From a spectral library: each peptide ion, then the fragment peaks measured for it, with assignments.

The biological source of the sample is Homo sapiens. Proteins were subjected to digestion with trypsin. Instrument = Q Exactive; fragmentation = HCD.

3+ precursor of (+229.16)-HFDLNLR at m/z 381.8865
120.081 100 imm F
148.060 3
156.113 4
158.092 11 y1-NH3
170.121 55
173.150 7
175.119 26 y1
175.156 5
176.160 6
183.113 4
184.118 16 b1++
186.153 2
200.140 9 internal-LN-CO
201.124 9 internal-DL-CO
217.097 2
228.134 7 internal-LN
229.118 5 internal-DL
230.170 68 cleaved tag
243.655 2
248.181 6
263.102 5 internal-FD
271.176 8 y2-NH3
281.161 2
288.203 9 y2
301.207 3
315.166 30 b3++
339.234 28 a1
366.226 3
367.210 3
367.229 81 b1
368.193 5
376.276 4
385.219 10 y3-NH3
402.246 22 y3
403.256 5
413.215 2
514.297 6 b2
515.331 32 y4
629.325 14 b3
630.362 16 y5
Estimated probability: 99%

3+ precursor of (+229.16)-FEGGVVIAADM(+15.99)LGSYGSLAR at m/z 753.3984
136.076 5 imm Y
158.092 5 y1-NH3
175.119 19 y1
185.129 5 internal-IA
185.165 3
199.072 3
229.130 3 y2-NH3
230.170 19 cleaved tag
248.181 3
284.161 6
349.244 5 a1
377.239 8 b1
409.736 5
503.295 9 y5
506.282 10 b2
563.303 6 b3
592.330 3 a4
620.325 56 b4
666.357 8 y6
678.889 6
691.399 26 a5
707.400 4
707.903 4
718.395 4
719.394 100 b5
732.398 4
751.418 3
790.466 6 a6
810.412 13 y8
818.462 77 b6
923.495 4 y9
931.546 13 b7
933.479 14
989.507 38
1002.582 5 b8
1121.560 15 y11-CH4SO
1188.645 4 b10
1192.597 19 y12-CH4SO
1263.633 22 y13-CH4SO
1376.717 9 y14-CH4SO
Estimated probability: 90%

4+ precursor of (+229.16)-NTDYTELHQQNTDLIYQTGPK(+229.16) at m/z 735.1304
136.076 74 imm Y
181.097 15
212.103 6
230.170 66 cleaved tag
237.167 30 y2++
248.180 36
292.129 17 internal-YQ
376.275 62 y1
473.328 84 y2
530.350 70 y3
560.287 34 b3
569.232 7
588.317 15
591.603 6
602.296 17 b8++
610.807 6
631.397 65 y4
647.674 12
666.322 27 b9++
723.350 13 b4
724.415 7
730.355 16 b10++
741.448 6 y5-H2O
742.433 16 y5-NH3
759.453 5 y5
787.373 14 b11++
824.398 7 b5
828.896 13 b12-H2O++
877.896 6
886.404 7 b13-H2O++
886.901 39 b13-NH3++
895.412 100 b13++
922.519 7 y6
935.433 7 b6-H2O
951.953 21 b14++
953.441 57 b6
1066.520 50 b7
1203.584 24 b8
1312.661 5
2827.761 22
Estimated probability: 99%

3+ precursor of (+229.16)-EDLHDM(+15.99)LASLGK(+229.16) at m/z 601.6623
182.045 3
230.170 18 cleaved tag
248.181 3
251.151 4 internal-LH
253.093 4 internal-HD
263.069 6 internal-DM(+15.99)
348.698 14
359.212 4 b1
362.695 15 b4++
366.178 5 internal-DLH
376.276 11 y1
384.216 7
402.255 2
406.210 3
411.204 3 b5-H2O++
419.709 4
420.209 100 b5++
433.297 44 y2
461.727 29
474.240 53 b2
484.721 3 b6-H2O++
493.727 45 b6++
495.265 5
504.272 9
518.267 4
536.271 8
539.790 3
546.382 16 y3
550.268 5 b7++
553.790 3
559.330 5 a3
587.324 39 b3
633.414 38 y4
696.386 4 a4
704.451 31 y5
724.382 7 b4
817.536 8 y6
839.411 8 b5
900.572 4 y7-CH4SO
1015.598 3 y8-CH4SO
Estimated probability: 99%

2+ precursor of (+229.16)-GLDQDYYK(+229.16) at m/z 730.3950
136.076 4 imm Y
138.055 7
173.149 4
176.160 5
186.153 6
188.160 9
230.170 79 cleaved tag
248.180 5
259.196 7 a1
287.191 12 b1
376.276 35 y1
388.239 20
416.234 39
433.260 6
516.299 15
539.339 29 y2
544.293 41
555.233 5
615.366 15 a4
643.362 18 b4
686.403 6
702.403 53 y3
721.886 6 precursor-NH3++
758.388 100 b5
817.430 18 y4
893.457 11 a6
916.502 9
921.452 22 b6
1044.558 9
1056.517 8 a7
1084.513 13 b7
1102.525 6
1230.617 8
1284.643 5
1285.637 7
1287.650 5
1301.657 10
1302.656 46
1304.666 29
1305.666 35
Estimated probability: 98%